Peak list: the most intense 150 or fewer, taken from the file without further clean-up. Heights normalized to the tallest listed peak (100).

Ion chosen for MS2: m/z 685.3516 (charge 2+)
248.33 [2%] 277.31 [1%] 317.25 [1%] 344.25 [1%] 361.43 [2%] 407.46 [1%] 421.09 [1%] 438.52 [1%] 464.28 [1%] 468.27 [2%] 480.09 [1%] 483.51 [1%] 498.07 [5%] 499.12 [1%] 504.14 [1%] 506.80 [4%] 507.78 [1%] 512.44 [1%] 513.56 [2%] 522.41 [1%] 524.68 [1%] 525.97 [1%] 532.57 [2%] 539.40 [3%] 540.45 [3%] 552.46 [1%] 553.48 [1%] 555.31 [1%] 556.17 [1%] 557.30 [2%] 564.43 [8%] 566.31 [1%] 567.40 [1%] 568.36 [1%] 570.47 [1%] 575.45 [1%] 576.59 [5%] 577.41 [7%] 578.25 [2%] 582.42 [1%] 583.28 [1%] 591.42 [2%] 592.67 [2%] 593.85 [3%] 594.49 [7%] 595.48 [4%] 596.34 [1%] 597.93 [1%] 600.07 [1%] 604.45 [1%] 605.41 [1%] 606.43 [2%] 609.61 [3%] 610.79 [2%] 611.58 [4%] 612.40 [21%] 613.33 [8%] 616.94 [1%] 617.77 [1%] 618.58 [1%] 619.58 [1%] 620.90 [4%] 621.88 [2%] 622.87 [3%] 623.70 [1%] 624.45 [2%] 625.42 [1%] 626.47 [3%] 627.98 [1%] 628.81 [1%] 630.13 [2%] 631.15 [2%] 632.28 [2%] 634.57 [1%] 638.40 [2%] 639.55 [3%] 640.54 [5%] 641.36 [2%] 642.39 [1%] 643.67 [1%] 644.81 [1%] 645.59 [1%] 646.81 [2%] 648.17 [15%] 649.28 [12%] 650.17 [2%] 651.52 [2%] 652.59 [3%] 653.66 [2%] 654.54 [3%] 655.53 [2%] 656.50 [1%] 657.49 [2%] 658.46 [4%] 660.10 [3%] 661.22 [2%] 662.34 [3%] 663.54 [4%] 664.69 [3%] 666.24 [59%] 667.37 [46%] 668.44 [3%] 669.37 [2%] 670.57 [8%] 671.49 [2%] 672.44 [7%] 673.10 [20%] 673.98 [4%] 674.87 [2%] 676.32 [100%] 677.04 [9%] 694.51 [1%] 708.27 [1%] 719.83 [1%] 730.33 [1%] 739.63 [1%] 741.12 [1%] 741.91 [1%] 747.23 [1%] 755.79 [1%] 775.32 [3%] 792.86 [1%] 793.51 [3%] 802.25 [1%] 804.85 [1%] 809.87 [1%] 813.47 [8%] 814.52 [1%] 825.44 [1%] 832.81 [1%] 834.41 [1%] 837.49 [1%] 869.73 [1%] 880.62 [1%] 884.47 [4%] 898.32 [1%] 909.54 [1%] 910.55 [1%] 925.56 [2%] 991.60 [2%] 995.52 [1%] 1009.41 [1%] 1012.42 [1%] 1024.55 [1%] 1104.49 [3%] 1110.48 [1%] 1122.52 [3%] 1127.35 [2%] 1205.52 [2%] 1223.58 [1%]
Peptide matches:
1. EIDQAHVSEITK 99%
Modified residues: none | Monoisotopic mass: 1368.6885 Da | Share of listed intensity explained: 8% | Bond coverage: 5 of 11 | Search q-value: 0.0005 | Source protein: 26S proteasome regulatory subunit RPN14 (RPN14, P53196) | Protein's organism: Saccharomyces cerevisiae | Neutral mass: 1368.689 Da | Order taken from the database: E1-D3, H6-V7, S8-I10, T11-K12
Fragment assignments: 813.47 y7, 577.41 y5, 506.80 y9 2+, 658.46 y6-H2O, 884.47 y8, 539.40 b5-H2O, 793.51 b7, 1104.49 b10-H2O, 775.32 b7-H2O, 1122.52 b10, 991.60 b9-H2O, 578.25 y5 isotope, 814.52 y7 isotope

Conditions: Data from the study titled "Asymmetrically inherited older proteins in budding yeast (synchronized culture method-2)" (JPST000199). The sample originates from Saccharomyces cerevisiae. Sample details: run type: fraction series; material: daughter cells; time: one synchronized cell cycle from virgin G1 cells; fraction: 4. Proteolysis: trypsin. The mass spectrometer was LTQ Orbitrap. The fragment scans are low resolution (about ±0.5 m/z).